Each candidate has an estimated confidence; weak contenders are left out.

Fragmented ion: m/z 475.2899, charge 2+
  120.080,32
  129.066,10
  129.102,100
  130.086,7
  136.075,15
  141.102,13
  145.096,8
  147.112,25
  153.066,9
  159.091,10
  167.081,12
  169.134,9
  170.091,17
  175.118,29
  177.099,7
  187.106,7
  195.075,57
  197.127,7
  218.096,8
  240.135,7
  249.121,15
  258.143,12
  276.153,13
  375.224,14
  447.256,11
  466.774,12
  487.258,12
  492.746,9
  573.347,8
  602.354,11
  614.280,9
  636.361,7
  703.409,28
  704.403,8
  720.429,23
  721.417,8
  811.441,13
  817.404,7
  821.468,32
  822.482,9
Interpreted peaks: 147.11 y1; 276.15 y2; 375.22 y3; 573.35 y5; 720.43 y6; 821.47 y7; 129.10 y1-H2O; 130.09 y1-NH3; 258.14 y2-H2O; 703.41 y6-NH3; 466.77 prec-NH3++; 447.26 internal TFVV; 120.08 imm(F)
Possible identities:
1) KTFVVVEK [confident]
Formula: C45H76N10O12
Calculated monoisotopic mass: 948.5644 Da
Mass error: +0.9 ppm
Intensity explained: 49%
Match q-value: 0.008
Protein's organism: Caenorhabditis elegans
Order not fixed by the main ion series: none

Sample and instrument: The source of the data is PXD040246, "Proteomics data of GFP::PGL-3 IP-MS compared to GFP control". The analysed material came from Caenorhabditis elegans. The sample: material: embryos; treatment: heat stress (26 °C); extract: GFP-Trap immunoprecipitation. The digestion used trypsin. Mass spectrometer Orbitrap Exploris 480, fragmentation HCD.